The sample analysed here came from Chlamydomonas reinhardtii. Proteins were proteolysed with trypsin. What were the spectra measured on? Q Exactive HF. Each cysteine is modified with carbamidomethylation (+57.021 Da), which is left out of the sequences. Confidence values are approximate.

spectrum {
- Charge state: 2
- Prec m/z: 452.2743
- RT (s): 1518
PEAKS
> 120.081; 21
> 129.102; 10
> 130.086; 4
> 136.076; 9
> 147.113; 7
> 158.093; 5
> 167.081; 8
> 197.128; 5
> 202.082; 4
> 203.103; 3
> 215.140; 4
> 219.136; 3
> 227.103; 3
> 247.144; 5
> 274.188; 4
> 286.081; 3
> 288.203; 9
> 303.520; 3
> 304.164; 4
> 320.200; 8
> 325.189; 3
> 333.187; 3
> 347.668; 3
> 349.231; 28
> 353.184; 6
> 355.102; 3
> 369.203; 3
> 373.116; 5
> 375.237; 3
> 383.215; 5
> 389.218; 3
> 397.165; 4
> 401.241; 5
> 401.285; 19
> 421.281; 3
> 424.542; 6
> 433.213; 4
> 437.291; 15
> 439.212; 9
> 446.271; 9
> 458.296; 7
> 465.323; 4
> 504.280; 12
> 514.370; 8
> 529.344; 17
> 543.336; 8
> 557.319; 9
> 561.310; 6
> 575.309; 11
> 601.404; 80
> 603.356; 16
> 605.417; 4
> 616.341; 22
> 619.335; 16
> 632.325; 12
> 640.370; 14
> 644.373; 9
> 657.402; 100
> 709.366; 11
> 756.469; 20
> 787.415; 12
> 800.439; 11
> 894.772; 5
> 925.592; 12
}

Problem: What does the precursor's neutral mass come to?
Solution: Mass (neutral) 902.534 Da, computed as (m/z − 1.00728) × 2.

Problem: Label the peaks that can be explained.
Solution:
120.08: F immonium
158.09: y1-NH3
247.14: b2
288.20: y2
401.29: y3
529.34: y4
616.34: b5
640.37: y5-NH3
657.40: y5
756.47: y6

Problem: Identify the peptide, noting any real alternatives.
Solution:
1) FVQQLLR - 99%